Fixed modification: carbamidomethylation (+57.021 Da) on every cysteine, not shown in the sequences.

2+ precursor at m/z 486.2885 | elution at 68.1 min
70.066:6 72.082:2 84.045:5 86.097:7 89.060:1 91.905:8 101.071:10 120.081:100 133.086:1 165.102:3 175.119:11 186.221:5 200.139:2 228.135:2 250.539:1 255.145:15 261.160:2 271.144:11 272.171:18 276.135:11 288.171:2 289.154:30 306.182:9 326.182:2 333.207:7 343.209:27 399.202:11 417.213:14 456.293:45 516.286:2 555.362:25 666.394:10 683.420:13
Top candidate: (+27.99)-LFQVLAPR
Confidence: highly likely, 85%
Modified residues: formylation on the N-terminus
Molecular formula: C46H74N12O11
Calculated monoisotopic mass: 970.5600 Da
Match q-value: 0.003
Interpreted peaks:
mz,ion
70.066,P immonium
72.082,V immonium
84.045,Q-NH3 immonium
86.097,L/I immonium
101.071,Q immonium
120.081,F immonium
175.119,y1
200.139,internal QV-CO
228.135,internal QV
255.145,y2-NH3
261.160,a2
271.144,b2-H2O
272.171,y2
276.135,internal FQ
289.154,b2
326.182,y3-NH3
343.209,y3
399.202,b3-H2O
417.213,b3
456.293,y4
516.286,b4
555.362,y5
666.394,y6-NH3
683.420,y6

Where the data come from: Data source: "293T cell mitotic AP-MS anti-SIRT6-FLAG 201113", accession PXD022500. The sample analysed here came from Homo sapiens. Recorded for this sample: strain: HEK293T; material: cells; treatment: paclitaxel (mitotic arrest); time: mitosis; medium: DMEM with 10% fetal bovine serum; extract: anti-FLAG immunoprecipitation, in-gel digest. The protein sample was treated with trypsin for digestion. The instrument was Q Exactive HF, and the fragmentation method was HCD.